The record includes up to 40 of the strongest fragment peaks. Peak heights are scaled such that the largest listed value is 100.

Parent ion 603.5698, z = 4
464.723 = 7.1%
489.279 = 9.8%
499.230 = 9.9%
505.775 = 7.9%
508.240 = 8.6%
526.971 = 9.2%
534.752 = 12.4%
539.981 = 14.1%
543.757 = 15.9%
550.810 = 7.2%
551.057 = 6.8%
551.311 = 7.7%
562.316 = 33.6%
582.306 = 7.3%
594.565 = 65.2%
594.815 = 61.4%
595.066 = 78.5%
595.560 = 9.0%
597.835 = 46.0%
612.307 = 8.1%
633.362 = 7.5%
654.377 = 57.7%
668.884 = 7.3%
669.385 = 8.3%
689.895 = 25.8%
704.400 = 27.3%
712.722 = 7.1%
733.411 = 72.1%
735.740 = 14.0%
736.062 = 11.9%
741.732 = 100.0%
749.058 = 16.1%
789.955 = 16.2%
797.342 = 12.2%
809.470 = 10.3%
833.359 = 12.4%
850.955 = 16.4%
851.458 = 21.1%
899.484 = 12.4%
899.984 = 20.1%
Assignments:
* 505.775 = y8 2+
* 562.316 = y9 2+ +L
* 597.835 = y10 2+ +A
* 654.377 = y11 2+ +L
* 689.895 = y12 2+ +A
* 733.411 = y13 2+ +S
* 489.279 = y13 3+
* 789.955 = y14 2+ +L
* 526.971 = y14 3+
* 712.722 = y19 3+
* 741.732 = y20 3+ +S
* 833.359 = b8
What it could be: {"STSNNSELLSALALRAQEEHIK": "90%"}
Modified residues: none
Elemental formula: C101H171N31O37
Theoretical neutral mass: 2410.2452 Da
Precursor error: +2.0 ppm
Intensity explained: 44%
Stretches of unproven order: S1-T2, N4-L8, R15-K22

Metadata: The sample was sourced from Mus musculus. Sample details: run type: fraction series; strain: C57BL/6; material: cerebellum; extract: synaptosome fraction; treatment: DSSO cross-linking; fraction: SCX fraction 18. enzyme=trypsin. Data were collected with CID fragmentation on LTQ Orbitrap Elite.